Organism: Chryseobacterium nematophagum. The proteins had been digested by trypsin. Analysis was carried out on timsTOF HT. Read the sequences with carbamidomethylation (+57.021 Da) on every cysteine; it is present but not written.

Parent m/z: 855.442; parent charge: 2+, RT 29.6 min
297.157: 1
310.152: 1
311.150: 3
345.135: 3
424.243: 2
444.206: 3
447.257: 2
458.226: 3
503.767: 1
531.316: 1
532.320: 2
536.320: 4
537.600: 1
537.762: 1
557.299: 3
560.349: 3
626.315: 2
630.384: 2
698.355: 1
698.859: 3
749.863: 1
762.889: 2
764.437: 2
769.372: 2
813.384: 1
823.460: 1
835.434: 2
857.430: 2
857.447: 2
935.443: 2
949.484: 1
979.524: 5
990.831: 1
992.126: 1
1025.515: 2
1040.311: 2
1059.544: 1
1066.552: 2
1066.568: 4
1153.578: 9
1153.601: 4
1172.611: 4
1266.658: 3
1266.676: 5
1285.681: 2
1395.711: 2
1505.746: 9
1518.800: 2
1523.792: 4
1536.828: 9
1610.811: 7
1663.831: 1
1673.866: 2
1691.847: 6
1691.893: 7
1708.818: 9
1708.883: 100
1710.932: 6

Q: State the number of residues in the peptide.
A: 16 residues long.

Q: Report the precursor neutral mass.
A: Multiplying (m/z − 1.00728) by 2 gives a neutral mass of 1708.869 Da.

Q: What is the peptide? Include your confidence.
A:
  VSQELSSTNGFLGDKK [99%]

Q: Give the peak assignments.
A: 297.16 b3-H2O; 444.21 b4; 447.26 y4; 458.23 SQEL internal; 557.30 b5; 560.35 y5; 626.32 b6-H2O; 698.36 y13(2+); 764.44 y7; 979.52 y9; 1066.55 y10; 1153.58 y11; 1266.68 y12; 1395.71 y13; 1505.75 y14-H2O; 1523.79 y14; 1610.81 y15
Probably co-isolated: TAHIINNANEVSLSPK, charge 2, m/z 854.46; its peaks: 310.15 b3; 531.32 y5; 536.32 b5; 630.38 y6; 949.48 b9; 1285.68 y12